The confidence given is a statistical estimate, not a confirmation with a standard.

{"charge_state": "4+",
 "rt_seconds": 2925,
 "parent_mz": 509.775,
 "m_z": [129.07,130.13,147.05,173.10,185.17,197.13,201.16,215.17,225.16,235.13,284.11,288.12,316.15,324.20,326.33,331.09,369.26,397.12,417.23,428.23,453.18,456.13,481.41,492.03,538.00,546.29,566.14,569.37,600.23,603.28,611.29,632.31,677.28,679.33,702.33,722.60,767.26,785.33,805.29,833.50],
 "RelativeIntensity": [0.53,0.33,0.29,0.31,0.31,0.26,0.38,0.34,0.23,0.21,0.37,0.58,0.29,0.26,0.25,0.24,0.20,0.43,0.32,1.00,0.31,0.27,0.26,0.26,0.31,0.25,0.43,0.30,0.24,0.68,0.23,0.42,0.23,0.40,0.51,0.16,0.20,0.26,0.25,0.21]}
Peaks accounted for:
* 428.23 = y4
* 129.07 = y1-H2O
* 566.14 = b5
* 679.33 = b6 or y13^2
* 215.17 = a2
* 538.00 = y10^2
* 569.37 = b16^3
* 147.05 = y1
* 481.41 = y9^2
* 805.29 = b15^2
* 331.09 = y3
* 225.16 = b2-H2O
Sequences that fit:
1. LEGHELPADLPSHLVPPSK (90%)
Elemental formula: C92H146N24O28; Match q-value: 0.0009; From protein: EH domain-containing protein 1 (ehd1.L, Q32NW7)

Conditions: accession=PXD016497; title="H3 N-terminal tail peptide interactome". The sample was prepared from Xenopus laevis. Streptavidin beads carrying biotinylated H3.3 tail peptides incubated with interphase or mitotic egg extracts, washed, on-bead trypsin/LysC digestion, C18 StageTip desalting; RSLCnano nanoLC coupled to an Orbitrap Fusion Tribrid; Sequest HF search (Proteome Discoverer). Conditions of this sample: material: egg extract; extract: biotinylated H3.3 N-terminal tail peptide pull-down, streptavidin beads. The digesting enzyme was trypsin. For these spectra the fragmentation method was HCD. Fragments were measured at unit resolution, so match them within 0.5 m/z.